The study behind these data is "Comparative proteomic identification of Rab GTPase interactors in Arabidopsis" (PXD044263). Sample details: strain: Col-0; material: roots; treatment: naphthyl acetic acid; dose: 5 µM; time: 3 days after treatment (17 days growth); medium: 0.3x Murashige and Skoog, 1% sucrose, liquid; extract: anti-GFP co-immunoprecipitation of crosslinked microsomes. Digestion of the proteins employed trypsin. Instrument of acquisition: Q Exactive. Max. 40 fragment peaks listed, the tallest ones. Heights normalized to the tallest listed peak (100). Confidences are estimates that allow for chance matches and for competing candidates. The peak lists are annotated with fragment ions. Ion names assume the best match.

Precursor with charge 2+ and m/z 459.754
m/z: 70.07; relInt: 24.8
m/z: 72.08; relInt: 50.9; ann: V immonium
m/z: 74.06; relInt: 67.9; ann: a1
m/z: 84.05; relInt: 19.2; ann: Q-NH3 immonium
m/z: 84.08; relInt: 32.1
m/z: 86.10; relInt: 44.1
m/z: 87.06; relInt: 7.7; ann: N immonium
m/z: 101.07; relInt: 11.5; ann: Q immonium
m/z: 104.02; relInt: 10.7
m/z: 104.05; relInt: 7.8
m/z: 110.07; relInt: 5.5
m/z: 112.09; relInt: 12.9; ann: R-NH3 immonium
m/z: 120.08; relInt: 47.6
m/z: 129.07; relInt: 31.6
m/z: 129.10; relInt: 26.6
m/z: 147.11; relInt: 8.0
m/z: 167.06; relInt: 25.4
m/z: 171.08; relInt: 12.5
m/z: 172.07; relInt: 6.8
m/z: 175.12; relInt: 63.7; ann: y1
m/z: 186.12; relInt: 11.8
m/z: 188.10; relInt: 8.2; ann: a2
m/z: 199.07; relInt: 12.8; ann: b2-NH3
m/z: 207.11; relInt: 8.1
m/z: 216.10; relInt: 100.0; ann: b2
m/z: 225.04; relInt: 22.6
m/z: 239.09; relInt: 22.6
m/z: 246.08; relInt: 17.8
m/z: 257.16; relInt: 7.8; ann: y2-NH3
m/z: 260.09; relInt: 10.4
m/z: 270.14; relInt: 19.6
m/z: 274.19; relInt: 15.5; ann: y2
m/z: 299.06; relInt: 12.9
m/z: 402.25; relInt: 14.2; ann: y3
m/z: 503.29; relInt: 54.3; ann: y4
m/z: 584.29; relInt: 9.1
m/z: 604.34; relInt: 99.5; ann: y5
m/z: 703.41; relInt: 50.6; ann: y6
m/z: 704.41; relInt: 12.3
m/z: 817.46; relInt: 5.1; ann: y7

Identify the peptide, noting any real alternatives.
TNVTTQVR
Confidence: 99%

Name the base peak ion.
The peak at m/z 216.10 is assigned to b2, which represents the first 2 residues (TN), charge 1+.

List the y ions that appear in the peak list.
y1, y2, y3, y4, y5, y6 and y7.

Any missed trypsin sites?
None.